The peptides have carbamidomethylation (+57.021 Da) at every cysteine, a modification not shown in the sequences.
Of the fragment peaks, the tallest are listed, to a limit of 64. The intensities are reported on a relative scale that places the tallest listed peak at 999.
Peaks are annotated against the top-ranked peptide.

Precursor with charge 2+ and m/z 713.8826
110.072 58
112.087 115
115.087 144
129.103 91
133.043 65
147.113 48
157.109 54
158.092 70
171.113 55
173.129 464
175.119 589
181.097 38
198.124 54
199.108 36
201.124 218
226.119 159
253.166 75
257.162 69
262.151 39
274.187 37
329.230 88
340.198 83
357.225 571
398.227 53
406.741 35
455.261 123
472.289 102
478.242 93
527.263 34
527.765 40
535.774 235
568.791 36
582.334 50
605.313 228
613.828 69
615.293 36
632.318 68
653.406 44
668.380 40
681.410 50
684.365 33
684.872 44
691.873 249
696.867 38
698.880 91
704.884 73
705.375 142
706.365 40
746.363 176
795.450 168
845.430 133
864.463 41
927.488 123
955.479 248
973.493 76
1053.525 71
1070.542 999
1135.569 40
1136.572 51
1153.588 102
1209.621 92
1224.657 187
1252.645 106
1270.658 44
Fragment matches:
ion	m/z
imm. R-NH3	112.087
imm. C(cam)	133.043
y1-H2O	157.109
y1-NH3	158.092
int. PT-CO	171.113
a2	173.129
y1	175.119
int. PT-H2O	181.097
int. PQ-CO	198.124
int. PT	199.108
b2	201.124
int. PQ	226.119
y2-NH3	257.162
y2	274.187
a3	329.230
b3-NH3	340.198
b3	357.225
b7^2	398.227
y4-NH3	455.261
y4	472.289
b8^2	478.242
y9-NH3^2	527.263
y9-NH3^2+i	527.765
y9^2	535.774
b5	582.334
y10-NH3^2	605.313
y10^2	613.828
y5-NH3	615.293
y5	632.318
a6	653.406
b6	681.410
precursor-H2O^2	704.884
precursor-NH3^2	705.375
y6	746.363
b7	795.450
y7	845.430
a8	927.488
b8	955.479
y8	973.493
y9-NH3	1053.525
y9	1070.542
b10-H2O	1135.569
b10-H2O+i	1136.572
b10	1153.588
y10-NH3	1209.621
a11	1224.657
b11	1252.645
Likeliest peptide: SLRPQVNCPTVR
ID confidence: 0.99
Could also be: n/a
Monoisotopic mass: 1425.7511 Da | Bonds covered: 9 of 11 | Observed mass: 1425.751 Da | Residues the ladder does not order: S1-L2, P9-T10

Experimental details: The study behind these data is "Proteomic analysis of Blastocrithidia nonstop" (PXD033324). The sample: organism: Blastocrithidia nonstop; strain: p57; material: cells; extract: tryptic peptides (FASP). Protease for the digest: trypsin. Peptides were fragmented with HCD and the spectra were recorded on LTQ Orbitrap Elite.